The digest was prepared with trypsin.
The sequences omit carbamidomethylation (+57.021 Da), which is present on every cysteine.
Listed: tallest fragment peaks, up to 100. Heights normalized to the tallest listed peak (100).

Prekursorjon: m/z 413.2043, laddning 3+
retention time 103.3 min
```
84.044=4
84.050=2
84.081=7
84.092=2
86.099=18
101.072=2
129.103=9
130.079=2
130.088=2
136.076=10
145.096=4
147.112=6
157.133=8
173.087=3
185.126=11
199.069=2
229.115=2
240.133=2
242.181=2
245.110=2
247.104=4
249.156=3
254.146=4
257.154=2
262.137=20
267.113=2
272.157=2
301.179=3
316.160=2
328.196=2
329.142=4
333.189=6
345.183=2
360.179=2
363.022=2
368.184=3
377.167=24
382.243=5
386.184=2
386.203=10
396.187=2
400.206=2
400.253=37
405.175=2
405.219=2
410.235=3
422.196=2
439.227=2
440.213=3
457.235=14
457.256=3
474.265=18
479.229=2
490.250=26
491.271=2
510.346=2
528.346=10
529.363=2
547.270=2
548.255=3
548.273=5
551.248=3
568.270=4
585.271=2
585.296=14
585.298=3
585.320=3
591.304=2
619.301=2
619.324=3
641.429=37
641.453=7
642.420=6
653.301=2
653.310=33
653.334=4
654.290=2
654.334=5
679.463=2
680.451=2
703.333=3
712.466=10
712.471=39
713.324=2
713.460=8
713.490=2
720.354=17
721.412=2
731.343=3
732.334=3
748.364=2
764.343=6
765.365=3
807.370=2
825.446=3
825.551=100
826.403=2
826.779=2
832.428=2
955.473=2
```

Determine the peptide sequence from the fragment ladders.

The precursor m/z of 413.2043 at charge 3+ translates to a neutral mass of 1236.591 Da.

Reading from the C-terminal end, the y series starts at water plus a proton (19.018):
y1 147.112: +128.094 = K
y2 262.137: +115.025 = D
y3 377.167: +115.030 = D
y4 490.250: +113.083 = L/I
y5 653.310: +163.060 = Y
Whole peptide (MH+) minus the last y ion: 584.29 = a gap of unknown composition

Reading the b ions from the N-terminus, with a proton (1.007) as the start:
b? 386.203: +385.196 = a gap of unknown composition
b? 457.235: +71.032 = A
b? 585.298: +128.063 = Q
b? 748.364: +163.066 = Y

Sequence with mass gaps: (385.196 Da)AQYLDDK. L = Leu or Ile.

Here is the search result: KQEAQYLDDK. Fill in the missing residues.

KQE accounts for the 385.196 gap (calc. 385.196).
The whole peptide comes to 1236.599 Da, against 1236.591 measured.

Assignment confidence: near certain
Peak annotations:
| m/z | ion |
|---|---|
| 653.310 | y5 |
| 490.250 | y4 |
| 377.167 | y3 |
| 262.137 | y2 |
| 86.099 | immonium L/I |
| 457.235 | b4 |
| 136.076 | immonium Y |
| 386.203 | b3 |
| 129.103 | y1-H2O |
| 84.081 | immonium K-NH3 |
| 147.112 | y1 |
| 764.343 | y6-NH3 |
| 568.270 | b5-NH3 |
| 84.044 | immonium E-H2O |
| 440.213 | b4-NH3 |
| 585.298 | b5 |
| 731.343 | b6-NH3 |
| 748.364 | b6 |
| 619.301 | parent(2+) |
| 130.088 | y1-NH3 |
| 240.133 | b2-NH3 |
| 245.110 | y2-NH3 |
| 439.227 | b4-H2O |
Further peaks fit a co-eluting peptide: IALKPGVK (2+, m/z 413.28): b2 185.126, y4 400.253, y5 528.346, y6 641.429, y7 712.471